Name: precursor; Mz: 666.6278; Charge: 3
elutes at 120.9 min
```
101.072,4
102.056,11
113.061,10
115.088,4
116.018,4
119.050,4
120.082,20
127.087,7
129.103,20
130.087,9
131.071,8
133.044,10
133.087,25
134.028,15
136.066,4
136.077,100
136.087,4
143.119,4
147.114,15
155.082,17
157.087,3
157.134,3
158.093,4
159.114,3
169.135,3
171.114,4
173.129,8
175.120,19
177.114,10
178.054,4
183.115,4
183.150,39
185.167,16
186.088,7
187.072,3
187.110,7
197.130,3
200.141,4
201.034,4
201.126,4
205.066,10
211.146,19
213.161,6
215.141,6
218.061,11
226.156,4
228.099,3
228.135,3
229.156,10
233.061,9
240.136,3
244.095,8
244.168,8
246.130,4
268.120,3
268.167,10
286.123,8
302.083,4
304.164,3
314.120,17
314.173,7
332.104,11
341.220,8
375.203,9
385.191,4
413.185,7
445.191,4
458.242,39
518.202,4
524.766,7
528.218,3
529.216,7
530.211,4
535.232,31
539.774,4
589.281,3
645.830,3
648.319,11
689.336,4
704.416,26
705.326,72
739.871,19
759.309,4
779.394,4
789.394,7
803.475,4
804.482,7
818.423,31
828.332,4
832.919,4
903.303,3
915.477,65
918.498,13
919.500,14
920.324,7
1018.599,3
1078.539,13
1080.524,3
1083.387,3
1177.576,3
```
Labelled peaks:
102.056 imm(E)
133.044 imm(C(cam))
136.077 imm(Y)
143.119 int(LG-CO)
158.093 y1-NH3
171.114 int(LG)
175.120 y1
183.150 int(PL-CO)
187.072 int(N[Deamidated]A)
200.141 int(NI-CO)
211.146 int(PL)
218.061 b2
228.135 int(NI)
268.120 y4²⁺
268.167 int(PLG)
304.164 y2
332.104 b3
375.203 y3
445.191 b4
458.242 y8²⁺
518.202 y4-NH3
535.232 y4
539.774 y9²⁺
648.319 y5
818.423 y7
903.303 b8-NH3
915.477 y8
920.324 b8
1078.539 y9
1083.387 b9
Candidate: GC[Carbamidomethyl]NIEN[Deamidated]AC[Carbamidomethyl]YPLGIC[Carbamidomethyl]AER
P(correct): 0.99
Modifications: carbamidomethylation on C2, deamidation on N6, carbamidomethylation on C8 and carbamidomethylation on C14 | Chemical formula: C81H128N24O29S3 | Theoretical neutral mass: 1996.8441 Da | Share of listed intensity explained: 45% | Organism: Homo sapiens | Neutral mass: 1996.862 Da

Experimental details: The analysed material came from Homo sapiens. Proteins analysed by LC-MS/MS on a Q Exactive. The sample: method: Q Exactive, LC-MS/MS. The digest was prepared with trypsin. Dissociation method: HCD.